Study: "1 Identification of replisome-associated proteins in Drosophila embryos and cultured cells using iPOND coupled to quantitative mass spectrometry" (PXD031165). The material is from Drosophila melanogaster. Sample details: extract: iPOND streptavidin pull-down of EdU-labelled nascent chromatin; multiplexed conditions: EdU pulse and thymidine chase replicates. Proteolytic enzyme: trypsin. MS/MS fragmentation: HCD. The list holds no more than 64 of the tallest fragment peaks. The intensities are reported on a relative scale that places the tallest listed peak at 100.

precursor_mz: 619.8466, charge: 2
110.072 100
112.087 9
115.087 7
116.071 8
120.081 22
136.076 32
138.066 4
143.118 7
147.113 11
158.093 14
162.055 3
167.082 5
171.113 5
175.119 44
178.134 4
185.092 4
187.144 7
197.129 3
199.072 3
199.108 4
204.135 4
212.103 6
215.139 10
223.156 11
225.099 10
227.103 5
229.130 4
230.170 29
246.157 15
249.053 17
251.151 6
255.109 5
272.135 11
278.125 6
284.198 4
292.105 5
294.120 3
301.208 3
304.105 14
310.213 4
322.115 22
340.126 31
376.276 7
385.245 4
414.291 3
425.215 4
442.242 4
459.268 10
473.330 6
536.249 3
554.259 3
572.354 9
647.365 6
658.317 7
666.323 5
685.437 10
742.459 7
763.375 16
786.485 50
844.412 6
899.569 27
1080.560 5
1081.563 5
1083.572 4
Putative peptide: DSHITLIGLNR (confidence 0.99)
Modifications: none | Theoretical neutral mass: 1237.6779 Da | Backbone bonds with an ion: 6 of 10 | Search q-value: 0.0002 | Protein match: IP11341p (Dmel\CG5611, Q9VB17) | Position in protein: 48-58 | Taxon: Drosophila melanogaster | Observed mass: 1237.679 Da
Peak annotations: 110.07 Imm-H, 112.09 Imm-R-NH3, 143.12 int(IG-CO), 158.09 y1-NH3, 171.11 int(IG), 175.12 y1, 187.14 int(IT-CO), 197.13 int(IT-H2O), 215.14 int(IT), 223.16 int(HI-CO), 225.10 int(SH), 251.15 int(HI), 272.14 y2-NH3, 284.20 int(LIG), 322.12 b3-H2O, 340.13 b3, 385.25 int(TLIG), 442.24 y4-NH3, 459.27 y4, 536.25 b5-H2O, 554.26 b5, 572.35 y5, 685.44 y6, 786.49 y7, 899.57 y8